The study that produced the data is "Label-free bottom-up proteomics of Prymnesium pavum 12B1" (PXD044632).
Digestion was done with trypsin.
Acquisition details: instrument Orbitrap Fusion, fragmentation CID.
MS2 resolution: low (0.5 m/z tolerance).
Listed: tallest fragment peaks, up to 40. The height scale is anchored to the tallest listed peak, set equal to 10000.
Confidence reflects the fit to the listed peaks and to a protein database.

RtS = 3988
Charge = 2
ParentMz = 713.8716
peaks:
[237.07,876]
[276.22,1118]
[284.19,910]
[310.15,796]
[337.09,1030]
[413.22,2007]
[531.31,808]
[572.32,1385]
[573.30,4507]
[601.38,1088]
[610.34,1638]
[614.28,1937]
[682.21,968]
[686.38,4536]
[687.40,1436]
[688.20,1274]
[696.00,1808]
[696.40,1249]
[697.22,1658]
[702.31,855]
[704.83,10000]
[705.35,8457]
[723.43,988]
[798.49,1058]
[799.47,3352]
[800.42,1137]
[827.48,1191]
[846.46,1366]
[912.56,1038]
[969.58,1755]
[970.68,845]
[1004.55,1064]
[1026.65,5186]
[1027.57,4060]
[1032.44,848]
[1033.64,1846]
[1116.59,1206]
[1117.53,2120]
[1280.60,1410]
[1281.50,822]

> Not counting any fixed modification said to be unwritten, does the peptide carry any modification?
Yes - carbamidomethylation on C10.

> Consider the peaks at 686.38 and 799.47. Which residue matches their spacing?
Gap: 113.09 | Match: leucine or isoleucine (L/I) | Residue mass: 113.08

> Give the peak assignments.
ion	m/z
y2 +TR	276.22
y3 +H	413.22
y4 +C[Carbamidomethyl]	573.30
y5 +L	686.38
y6 +I	799.47
y7 +L	912.56
y8 +G	969.58
y9 +G	1026.65
b3-H2O	284.19
b7-H2O	610.34
b8-H2O	723.43
prec-H2O++	704.83
y5 13C	687.40
y6 13C	800.42
y8 13C	970.68
y9 13C	1027.57

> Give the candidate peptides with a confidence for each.
EATVGGLILC[Carbamidomethyl]HTR
Confidence: secure
Also possible: nothing close

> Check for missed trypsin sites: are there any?
Missed cleavages: none.